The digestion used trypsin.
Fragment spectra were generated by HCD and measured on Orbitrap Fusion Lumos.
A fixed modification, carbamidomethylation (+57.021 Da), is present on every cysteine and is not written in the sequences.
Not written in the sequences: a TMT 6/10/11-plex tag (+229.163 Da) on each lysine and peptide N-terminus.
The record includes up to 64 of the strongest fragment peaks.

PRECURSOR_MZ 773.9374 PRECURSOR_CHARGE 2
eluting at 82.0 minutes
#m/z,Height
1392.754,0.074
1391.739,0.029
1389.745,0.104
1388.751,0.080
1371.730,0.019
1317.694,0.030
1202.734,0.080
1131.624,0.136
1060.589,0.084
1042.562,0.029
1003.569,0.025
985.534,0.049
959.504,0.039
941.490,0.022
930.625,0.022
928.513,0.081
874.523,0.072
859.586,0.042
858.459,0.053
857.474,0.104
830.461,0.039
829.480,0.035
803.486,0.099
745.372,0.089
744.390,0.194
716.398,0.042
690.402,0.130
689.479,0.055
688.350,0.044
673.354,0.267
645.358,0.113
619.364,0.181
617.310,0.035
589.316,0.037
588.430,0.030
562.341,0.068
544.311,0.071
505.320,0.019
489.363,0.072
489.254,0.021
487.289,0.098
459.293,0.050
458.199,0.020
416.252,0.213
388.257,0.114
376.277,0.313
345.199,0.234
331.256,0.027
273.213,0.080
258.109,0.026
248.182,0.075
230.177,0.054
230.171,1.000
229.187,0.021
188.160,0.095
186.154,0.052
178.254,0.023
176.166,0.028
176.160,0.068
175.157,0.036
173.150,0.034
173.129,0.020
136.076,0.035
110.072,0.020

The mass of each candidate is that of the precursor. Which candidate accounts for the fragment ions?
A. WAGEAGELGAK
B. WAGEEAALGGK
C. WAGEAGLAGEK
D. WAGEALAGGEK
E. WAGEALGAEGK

Option: D; peptide: WAGEALAGGEK.

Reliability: near certain
Fragment ions: {"cleaved tag": 230.171, "internal AGE": 258.109, "y1": 376.277, "a1": 388.257, "b1": 416.252, "a2": 459.293, "b2": 487.289, "y2": 505.320, "b3": 544.311, "y3": 562.341, "y4": 619.364, "a4": 645.358, "b4": 673.354, "y5": 690.402, "a5": 716.398, "b5": 744.390, "y6": 803.486, "a6": 829.480, "b6": 857.474, "y7": 874.523, "b7": 928.513, "b8": 985.534, "y8": 1003.569, "b9": 1042.562, "y9": 1060.589, "y10": 1131.624}